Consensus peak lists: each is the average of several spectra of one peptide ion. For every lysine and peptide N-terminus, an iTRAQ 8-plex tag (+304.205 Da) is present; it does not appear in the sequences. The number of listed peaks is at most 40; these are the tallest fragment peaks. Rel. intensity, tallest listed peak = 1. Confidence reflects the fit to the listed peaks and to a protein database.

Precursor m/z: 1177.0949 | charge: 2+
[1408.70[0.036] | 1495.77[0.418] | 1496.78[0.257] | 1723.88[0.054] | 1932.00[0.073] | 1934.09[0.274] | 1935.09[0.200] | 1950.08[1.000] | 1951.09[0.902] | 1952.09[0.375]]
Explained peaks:
- y_13, 1408.70
- y_14 +S, 1495.77
- y_16 +LD, 1723.88
- y_18 +PE, 1950.08
- b_15, 1934.09
- y_18-H2O, 1932.00
- y_14 M+1, 1496.78
- b_15 M+1, 1935.09
- y_18 M+1, 1951.09
Candidates, best first: {"VPELDSSSEPVQVFDGSTR": 0.90}
Modifications: only the fixed ones
Chemical formula: C94[13C]7H161N26[15N]O37
Calculated monoisotopic mass: 2352.1752 Da
Explained intensity: 90%
Bonds covered: 5 of 18
Protein match: Glutathione S-transferase L2, chloroplastic (GSTL2, Q9M2W2)
Residues the ladder does not order: P2-E3, L4-D5, S7-D15, G16-R19

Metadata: Material from Arabidopsis thaliana was analysed. Spectra were acquired by CID fragmentation. Fragment tolerance: 0.5 m/z.